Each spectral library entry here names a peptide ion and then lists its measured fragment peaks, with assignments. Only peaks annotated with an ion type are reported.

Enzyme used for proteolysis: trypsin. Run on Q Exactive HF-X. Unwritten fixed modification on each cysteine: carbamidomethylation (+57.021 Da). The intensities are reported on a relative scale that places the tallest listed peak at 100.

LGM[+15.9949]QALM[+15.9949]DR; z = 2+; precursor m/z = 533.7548
Peak: 101.070, Intensity: 24 (immonium Q)
Peak: 171.112, Intensity: 39 (b2)
Peak: 175.118, Intensity: 100 (y1)
Peak: 254.150, Intensity: 13 (b3-CH4SO)
Peak: 290.146, Intensity: 16 (y2)
Peak: 318.146, Intensity: 24 (b3)
Peak: 437.180, Intensity: 29 (y3)
Peak: 486.266, Intensity: 36 (y4-CH4SO)
Peak: 550.264, Intensity: 64 (y4)
Peak: 557.301, Intensity: 46 (y5-CH4SO)
Peak: 621.297, Intensity: 77 (y5)
Peak: 685.360, Intensity: 48 (y6-CH4SO)
Peak: 732.331, Intensity: 27 (y6-NH3)
Peak: 749.354, Intensity: 58 (y6)
Peak: 832.398, Intensity: 14 (y7-CH4SO)
Peak: 889.409, Intensity: 27 (y8-CH4SO)
Peak: 953.411, Intensity: 20 (y8)
Certainty: 99%